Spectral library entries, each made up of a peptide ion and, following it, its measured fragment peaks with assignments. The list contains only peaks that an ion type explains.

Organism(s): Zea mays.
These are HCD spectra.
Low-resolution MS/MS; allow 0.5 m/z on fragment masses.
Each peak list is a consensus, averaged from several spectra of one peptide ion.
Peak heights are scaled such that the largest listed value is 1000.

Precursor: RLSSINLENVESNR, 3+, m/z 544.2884
    [175.2] 82 = y1
    [272.2] 35 = y2-NH3
    [426.3] 80 = b4-H2O
    [444.3] 278 = b4
    [457.4] 23 = b8(2+)
    [505.4] 590 = y4
    [557.4] 292 = b5
    [558.4] 57 = b5 M+1
    [604.4] 245 = y5
    [671.5] 1000 = b6
    [672.5] 222 = b6 M+1
    [701.4] 167 = y6-NH3
    [718.5] 684 = y6
    [756.6] 225 = a7
    [784.6] 283 = b7
    [829.5] 64 = y7-H2O
    [830.4] 126 = y7-NH3
    [847.5] 252 = y7
    [885.6] 68 = a8
    [896.6] 35 = b8-NH3
    [913.6] 212 = b8
    [960.6] 54 = y8
    [961.6] 16 = y8 M+1
    [1010.6] 30 = b9-NH3
    [1027.6] 189 = b9
How sure: 99%

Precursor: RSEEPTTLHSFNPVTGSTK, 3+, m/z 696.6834
    [356.2] 65 = b3-NH3
    [373.3] 65 = b3
    [392.3] 277 = y4
    [493.3] 269 = y5
    [502.3] 226 = b4
    [503.3] 62 = b4 M+1
    [561.0] 257 = b10-H2O(2+)
    [634.6] 189 = b11-H2O(2+)
    [689.5] 522 = y7
    [690.8] 663 = prec-H2O(3+)
    [700.6] 945 = b12(2+)
    [749.1] 251 = b13(2+)
    [783.5] 234 = b7-H2O
    [793.9] 57 = y15(2+)
    [801.5] 494 = b7
    [802.5] 126 = b7 M+1
    [803.5] 220 = y8
    [804.5] 70 = y8 M+1
    [886.6] 489 = a8
    [897.5] 46 = b8-NH3
    [914.5] 1000 = b8
    [915.5] 342 = b8 M+1
    [950.6] 287 = y9
    [951.6] 110 = y9 M+1
    [1037.6] 598 = y10
    [1038.6] 262 = y10 M+1
    [1156.6] 71 = y11-H2O
    [1174.7] 240 = y11
    [1175.6] 89 = y11 M+1
How sure: 99%

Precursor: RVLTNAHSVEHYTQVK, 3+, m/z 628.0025
    [147.2] 283 = y1
    [246.2] 199 = y2
    [374.3] 199 = y3
    [415.7] 199 = b11(3+)
    [440.4] 522 = b8(2+)
    [470.1] 225 = b12(3+)
    [475.3] 257 = y4
    [554.4] 467 = b10(2+)
    [579.6] 292 = b15(3+)
    [584.5] 393 = b5
    [622.2] 1000 = prec-H2O(3+)
    [638.4] 320 = y5
    [655.5] 911 = b6
    [656.5] 190 = b6 M+1
    [704.6] 341 = b12(2+)
    [758.5] 188 = y6-NH3
    [775.5] 318 = y6
    [792.6] 204 = b7
    [805.2] 192 = y14-H2O(2+)
    [810.2] 279 = b14-H2O(2+)
    [819.2] 453 = b14(2+)
    [904.5] 318 = y7
    [1003.7] 321 = y8
    [1090.8] 320 = y9
    [1107.7] 312 = b10
How sure: 99%

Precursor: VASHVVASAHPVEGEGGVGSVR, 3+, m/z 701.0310
    [171.1] 110 = b2
    [175.2] 198 = y1
    [367.2] 245 = a4 or b8-H2O(2+)
    [377.3] 193 = b4-H2O
    [395.3] 355 = b4
    [494.3] 370 = b5
    [495.2] 132 = b5 M+1
    [631.4] 398 = y7
    [664.3] 150 = b7
    [755.4] 240 = y16(2+) or b16-H2O(2+)
    [760.5] 170 = y8
    [804.6] 627 = y17(2+)
    [817.5] 388 = y9
    [822.4] 250 = b9
    [823.5] 118 = b9 M+1
    [854.2] 317 = y18(2+)
    [946.5] 708 = y10
    [947.5] 174 = y10 M+1
    [959.6] 200 = b10
    [1045.6] 249 = y11
    [1046.6] 141 = y11 M+1
    [1142.7] 1000 = y12
    [1143.7] 716 = y12 M+1
How sure: 99%